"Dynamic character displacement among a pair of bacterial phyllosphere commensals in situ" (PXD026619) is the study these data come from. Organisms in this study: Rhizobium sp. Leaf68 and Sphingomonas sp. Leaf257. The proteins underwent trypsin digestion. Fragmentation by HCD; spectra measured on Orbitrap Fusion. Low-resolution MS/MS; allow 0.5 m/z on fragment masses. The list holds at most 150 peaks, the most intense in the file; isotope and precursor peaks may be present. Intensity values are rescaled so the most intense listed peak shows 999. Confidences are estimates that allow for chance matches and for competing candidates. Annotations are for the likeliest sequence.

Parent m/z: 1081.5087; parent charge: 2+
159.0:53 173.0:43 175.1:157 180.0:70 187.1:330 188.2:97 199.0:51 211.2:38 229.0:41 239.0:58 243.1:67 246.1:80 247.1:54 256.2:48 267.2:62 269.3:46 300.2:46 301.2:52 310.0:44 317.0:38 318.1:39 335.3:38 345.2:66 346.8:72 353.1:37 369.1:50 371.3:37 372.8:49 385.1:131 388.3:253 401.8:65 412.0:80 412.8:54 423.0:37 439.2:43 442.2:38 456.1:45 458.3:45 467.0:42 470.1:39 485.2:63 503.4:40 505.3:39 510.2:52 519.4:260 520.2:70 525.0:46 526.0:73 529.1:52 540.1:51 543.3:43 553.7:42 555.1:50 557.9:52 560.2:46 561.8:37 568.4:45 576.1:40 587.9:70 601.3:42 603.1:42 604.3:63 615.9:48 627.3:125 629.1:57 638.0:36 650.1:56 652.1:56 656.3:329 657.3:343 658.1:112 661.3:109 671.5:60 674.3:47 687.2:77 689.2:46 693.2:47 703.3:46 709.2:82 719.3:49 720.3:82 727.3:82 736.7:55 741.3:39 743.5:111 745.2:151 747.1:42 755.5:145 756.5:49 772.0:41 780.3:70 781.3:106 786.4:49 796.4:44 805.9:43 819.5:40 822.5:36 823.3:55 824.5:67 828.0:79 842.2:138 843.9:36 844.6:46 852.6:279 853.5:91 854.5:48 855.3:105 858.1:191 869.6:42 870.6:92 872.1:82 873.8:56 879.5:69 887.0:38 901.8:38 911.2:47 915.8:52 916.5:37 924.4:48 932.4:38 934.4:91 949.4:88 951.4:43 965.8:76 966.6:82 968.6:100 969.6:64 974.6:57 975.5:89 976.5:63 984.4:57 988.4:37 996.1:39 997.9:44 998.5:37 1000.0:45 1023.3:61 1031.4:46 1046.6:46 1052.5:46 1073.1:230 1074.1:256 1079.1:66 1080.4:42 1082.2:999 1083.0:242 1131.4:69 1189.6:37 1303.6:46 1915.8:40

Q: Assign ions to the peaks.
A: y1 175.1, y2 246.1, y4 388.3, y5 519.4, y6 656.3, y7 755.5, y9 968.6, y12²⁺ 652.1, y13²⁺ 745.2, y16²⁺ 852.6, b6 603.1, b7 674.3, b10 1031.4, y4-NH3 371.3, a2 187.1, immonium W 159.0, y5+i 520.2, y7+i 756.5, y9+i 969.6

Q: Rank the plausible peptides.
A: TLEDGSAWNGYNVVHMAAAR
Assignment confidence: 99%
Close rivals: none close

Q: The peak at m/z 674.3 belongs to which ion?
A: The signal at m/z 674.3 is annotated b7: the first 7 residues (TLEDGSA), charge 1+.